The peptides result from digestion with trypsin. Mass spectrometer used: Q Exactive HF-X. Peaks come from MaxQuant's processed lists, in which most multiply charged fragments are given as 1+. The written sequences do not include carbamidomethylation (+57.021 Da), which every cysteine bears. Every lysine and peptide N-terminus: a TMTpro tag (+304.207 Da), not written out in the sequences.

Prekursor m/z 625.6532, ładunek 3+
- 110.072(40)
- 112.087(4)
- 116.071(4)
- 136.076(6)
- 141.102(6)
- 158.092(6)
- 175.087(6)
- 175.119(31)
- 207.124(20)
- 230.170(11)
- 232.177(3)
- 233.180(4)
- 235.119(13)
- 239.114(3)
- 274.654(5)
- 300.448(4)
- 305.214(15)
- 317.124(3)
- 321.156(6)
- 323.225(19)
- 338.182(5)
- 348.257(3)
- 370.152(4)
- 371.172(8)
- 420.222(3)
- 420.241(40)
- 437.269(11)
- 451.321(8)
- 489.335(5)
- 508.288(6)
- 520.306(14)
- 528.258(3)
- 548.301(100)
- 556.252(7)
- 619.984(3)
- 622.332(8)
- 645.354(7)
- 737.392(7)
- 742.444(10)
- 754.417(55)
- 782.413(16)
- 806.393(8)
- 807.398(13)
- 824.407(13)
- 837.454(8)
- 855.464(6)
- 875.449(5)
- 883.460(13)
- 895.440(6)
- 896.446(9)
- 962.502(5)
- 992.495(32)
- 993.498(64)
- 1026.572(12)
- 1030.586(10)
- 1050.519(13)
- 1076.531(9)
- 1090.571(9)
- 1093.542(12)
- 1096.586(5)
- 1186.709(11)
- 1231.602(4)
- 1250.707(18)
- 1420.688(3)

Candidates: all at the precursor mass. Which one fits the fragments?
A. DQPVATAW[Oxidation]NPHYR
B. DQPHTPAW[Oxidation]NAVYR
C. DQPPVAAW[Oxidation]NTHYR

(B)
Match counts for b and y ions: 5 for A, 13 for B and 5 for C.

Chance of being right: 90%
Assigned peaks: b_2 (548.301), a_4 (754.417), Imm-H (110.072), b_1 (420.241), y_8 (992.495), y_1 (175.119), int PH-CO (207.124), b_4 (782.413), whole tag (305.214), a_2 (520.306), y_6 (824.407), int PH (235.119), b_5 (883.460), y_9 (1093.542), y_5 (622.332), int PAW[Oxidation] (371.172), b_3 (645.354), int PAW[Oxidation]NA (556.252), Imm-Y (136.076), y_4 (508.288), y_2-NH3 (321.156), y_7 (895.440), a_5 (855.464), y_1-NH3 (158.092), y_2 (338.182), b_6-H2O (962.502), Imm-R-NH3 (112.087), y_3-NH3 (420.222), b_10-H2O (1420.688), int W[Oxidation]N (317.124), precursor-NH3^3 (619.984), int HT (239.114)